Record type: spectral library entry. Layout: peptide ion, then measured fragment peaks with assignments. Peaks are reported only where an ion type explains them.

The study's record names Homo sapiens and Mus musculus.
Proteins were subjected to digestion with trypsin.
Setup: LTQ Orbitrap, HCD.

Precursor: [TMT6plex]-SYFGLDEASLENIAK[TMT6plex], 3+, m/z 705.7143
120.080(26.8) [Imm-F]
136.075(6.6) [Imm-Y]
230.170(100.0) [cleaved tag]
317.202(7.9) [b1]
376.275(82.5) [y1]
447.312(78.4) [y2]
480.265(12.1) [b2]
560.396(12.9) [y3]
627.333(14.5) [b3]
657.412(4.7) [y4-17]
674.439(15.9) [y4]
684.354(42.1) [b4]
769.444(7.4) [a5]
797.439(29.8) [b5]
803.481(10.9) [y5]
912.466(49.9) [b6]
1041.508(22.7) [b7]
1112.542(8.6) [b8]
1181.564(18.7) [b9-18]
1199.578(11.1) [b9]
Assignment confidence: 0.99